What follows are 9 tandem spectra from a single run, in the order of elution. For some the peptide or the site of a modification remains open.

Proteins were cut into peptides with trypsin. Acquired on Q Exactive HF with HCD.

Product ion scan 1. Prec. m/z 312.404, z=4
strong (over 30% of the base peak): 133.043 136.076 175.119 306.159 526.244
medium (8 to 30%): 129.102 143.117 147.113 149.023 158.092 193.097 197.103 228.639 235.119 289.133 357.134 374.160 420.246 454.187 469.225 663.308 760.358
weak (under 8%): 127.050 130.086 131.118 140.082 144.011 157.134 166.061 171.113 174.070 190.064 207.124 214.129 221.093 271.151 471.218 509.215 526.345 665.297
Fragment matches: {"175.119": "y1", "306.159": "y2", "469.225": "y3", "235.119": "y3++", "526.244": "y4", "663.308": "y5", "760.358": "y6", "471.218": "b8++", "158.092": "y1-NH3", "289.133": "y2-NH3", "509.215": "y4-NH3", "193.097": "int GY-CO", "214.129": "int GR", "221.093": "int GY", "374.160": "int C(cam)GR", "133.043": "Imm-C(cam)", "136.076": "Imm-Y"}
Possible identities: {"IC(cam)GRPHGYMR": "99%"}
Formula: C52H83N19O13S2
Calculated monoisotopic mass: 1245.5859 Da

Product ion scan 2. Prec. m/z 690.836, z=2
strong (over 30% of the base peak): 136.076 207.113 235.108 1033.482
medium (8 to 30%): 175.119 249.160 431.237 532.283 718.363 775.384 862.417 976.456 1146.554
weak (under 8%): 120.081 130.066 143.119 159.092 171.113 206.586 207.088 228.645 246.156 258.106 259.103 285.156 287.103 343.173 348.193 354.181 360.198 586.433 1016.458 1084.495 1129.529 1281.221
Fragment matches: {"175.119": "y1", "246.156": "y2", "360.198": "y3", "431.237": "y4", "532.283": "y5", "718.363": "y6", "775.384": "y7", "862.417": "y8", "976.456": "y9", "1033.482": "y10", "1146.554": "y11", "235.108": "b2", "348.193": "b3", "343.173": "y3-NH3", "1016.458": "y10-NH3", "1129.529": "y11-NH3", "207.113": "a2", "143.119": "int IG-CO", "171.113": "int IG", "259.103": "int GNS", "285.156": "int IGN", "136.076": "Imm-Y", "159.092": "Imm-W"}
Possible identities: {"AYIGNSGWTANAR": "99%"}
Formula: C60H89N19O19
Calculated monoisotopic mass: 1379.6582 Da

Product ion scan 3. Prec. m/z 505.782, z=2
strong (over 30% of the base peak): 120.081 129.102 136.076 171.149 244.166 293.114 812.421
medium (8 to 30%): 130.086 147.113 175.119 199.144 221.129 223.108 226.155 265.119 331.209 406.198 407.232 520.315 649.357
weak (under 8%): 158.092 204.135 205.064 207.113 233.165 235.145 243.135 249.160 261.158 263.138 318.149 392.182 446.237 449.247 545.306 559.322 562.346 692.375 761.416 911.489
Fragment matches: {"147.113": "y1", "244.166": "y2", "407.232": "y3", "520.315": "y4", "649.357": "y5", "812.421": "y6", "911.489": "y7", "199.144": "b2", "129.102": "y1-H2O", "130.086": "y1-NH3", "226.155": "y2-H2O", "171.149": "a2", "235.145": "int VY-CO", "243.135": "int EI", "263.138": "int VY", "265.119": "int YE-CO", "293.114": "int YE", "392.182": "int VYE", "406.198": "int YEI", "136.076": "Imm-Y"}
Possible identities: {"VVYEIYPK": "99%"}
Formula: C50H75N9O13
Calculated monoisotopic mass: 1009.5484 Da

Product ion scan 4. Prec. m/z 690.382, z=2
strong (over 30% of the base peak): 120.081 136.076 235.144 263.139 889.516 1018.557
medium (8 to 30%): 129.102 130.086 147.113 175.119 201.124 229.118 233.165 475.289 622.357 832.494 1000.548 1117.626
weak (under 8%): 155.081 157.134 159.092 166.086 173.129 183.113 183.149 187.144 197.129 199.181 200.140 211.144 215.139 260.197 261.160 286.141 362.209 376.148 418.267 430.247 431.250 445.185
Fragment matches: {"147.113": "y1", "260.197": "y2", "418.267": "y4", "475.289": "y5", "622.357": "y6", "832.494": "y8", "889.516": "y9", "1018.557": "y10", "1117.626": "y11", "263.139": "b2", "362.209": "b3", "129.102": "y1-H2O", "130.086": "y1-NH3", "1000.548": "y10-H2O", "235.144": "a2", "155.081": "int GP", "183.149": "int PL-CO", "187.144": "int TL-CO", "197.129": "int TL-H2O", "201.124": "int VE-CO", "211.144": "int PL", "215.139": "int TL", "229.118": "int VE", "233.165": "int LF-CO", "261.160": "int LF", "286.141": "int VEG", "120.081": "Imm-F", "136.076": "Imm-Y"}
Possible identities: {"VYVEGPLFGGTLK": "99%"}
Formula: C66H102N14O18
Calculated monoisotopic mass: 1378.7497 Da

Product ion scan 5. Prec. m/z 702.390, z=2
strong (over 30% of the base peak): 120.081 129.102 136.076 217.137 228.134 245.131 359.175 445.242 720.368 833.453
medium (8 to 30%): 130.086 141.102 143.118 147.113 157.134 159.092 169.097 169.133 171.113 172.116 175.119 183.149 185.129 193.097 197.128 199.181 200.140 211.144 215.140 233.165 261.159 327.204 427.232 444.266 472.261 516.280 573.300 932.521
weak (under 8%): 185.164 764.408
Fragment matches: {"147.113": "y1", "445.242": "y5", "516.280": "y6", "573.300": "y7", "720.368": "y8", "833.453": "y9", "932.521": "y10", "245.131": "b2", "359.175": "b3", "472.261": "b4", "129.102": "y1-H2O", "130.086": "y1-NH3", "427.232": "y5-H2O", "217.137": "a2", "444.266": "a4", "141.102": "int AP-CO", "169.097": "int AP", "200.140": "int LN-CO", "228.134": "int LN", "233.165": "int IF-CO", "261.159": "int IF", "327.204": "int NIV", "120.081": "Imm-F"}
Possible identities: {"MLNIVIFGAPGSGK": "99%"}
Formula: C64H106N16O17S
Calculated monoisotopic mass: 1402.7643 Da

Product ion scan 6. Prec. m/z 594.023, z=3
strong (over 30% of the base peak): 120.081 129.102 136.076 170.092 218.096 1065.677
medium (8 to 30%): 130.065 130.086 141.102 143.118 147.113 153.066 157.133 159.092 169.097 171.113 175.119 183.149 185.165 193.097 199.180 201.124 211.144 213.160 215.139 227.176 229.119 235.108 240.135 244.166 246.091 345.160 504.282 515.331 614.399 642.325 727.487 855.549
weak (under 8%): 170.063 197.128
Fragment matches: {"175.119": "y1", "515.331": "y4", "614.399": "y5", "727.487": "y6", "855.549": "y7", "1065.677": "y9", "246.091": "b2", "345.160": "b3", "218.096": "a2"}
Possible identities: {"NMVLEKPIQLVNILR": "99%"}
Formula: C80H142N22O21S
Calculated monoisotopic mass: 1779.0441 Da

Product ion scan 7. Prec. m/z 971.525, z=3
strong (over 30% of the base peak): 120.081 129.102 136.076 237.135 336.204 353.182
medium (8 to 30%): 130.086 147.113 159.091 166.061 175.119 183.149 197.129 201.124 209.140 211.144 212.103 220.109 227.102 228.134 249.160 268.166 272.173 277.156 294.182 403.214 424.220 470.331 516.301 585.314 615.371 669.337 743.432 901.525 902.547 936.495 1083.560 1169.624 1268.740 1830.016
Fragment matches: {"147.113": "y1", "294.182": "y2", "1268.740": "y11", "1830.016": "y16", "237.135": "b2", "336.204": "b3", "669.337": "b6", "936.495": "b9", "1083.560": "b10", "129.102": "y1-H2O", "130.086": "y1-NH3", "277.156": "y2-NH3", "209.140": "a2", "183.149": "int LP-CO", "201.124": "int SL", "211.144": "int LP", "228.134": "int NL", "268.166": "int PGL", "120.081": "Imm-F", "136.076": "Imm-Y"}
Possible identities: {"VHVFDAPGLFPYTSLPHTSILVNLFK": "90%"}
Formula: C141H210N32O35
Calculated monoisotopic mass: 2911.5636 Da

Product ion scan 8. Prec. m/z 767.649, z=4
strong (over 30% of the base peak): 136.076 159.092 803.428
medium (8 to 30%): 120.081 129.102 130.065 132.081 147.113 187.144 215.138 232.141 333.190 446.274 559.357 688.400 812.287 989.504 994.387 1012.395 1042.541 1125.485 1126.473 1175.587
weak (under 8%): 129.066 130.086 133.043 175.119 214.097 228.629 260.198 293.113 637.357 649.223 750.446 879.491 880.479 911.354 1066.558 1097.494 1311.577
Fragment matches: {"147.113": "y1", "260.198": "y2", "637.357": "y5", "750.446": "y6", "879.491": "y7", "1042.541": "y8", "129.102": "y1-H2O", "130.086": "y1-NH3", "120.081": "b3-H2O++", "136.076": "Imm-Y"}
Possible identities: {"KAGQPTILFAGHNIGEDYLYELTEFLK": "60%", "other": "40%"}
Likely interfering peptide: M(ox)DRDDYVTIWWDEILTGR/3 at m/z 767.36, with y1 175.119, y2 232.141, y3 333.190, y4 446.274, y5 559.357, b5 649.223, y6 688.400, y7 803.428, b6 812.287, b7 911.354, y8 989.504, b9 1125.485, y9 1175.587, b10 1311.577

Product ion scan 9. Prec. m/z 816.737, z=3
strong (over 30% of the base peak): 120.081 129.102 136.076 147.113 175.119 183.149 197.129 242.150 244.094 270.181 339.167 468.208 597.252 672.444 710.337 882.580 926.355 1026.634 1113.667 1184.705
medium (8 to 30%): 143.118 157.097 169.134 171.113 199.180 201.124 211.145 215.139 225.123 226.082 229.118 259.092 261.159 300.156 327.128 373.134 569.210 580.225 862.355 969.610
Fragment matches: {"147.113": "y1", "569.210": "y4", "926.355": "y7", "157.097": "b2", "270.181": "b3", "129.102": "a2"}
Possible identities: {"GVIVAETLQQALDAIDEIM(ox)C(cam)DK": "60%", "other": "40%"}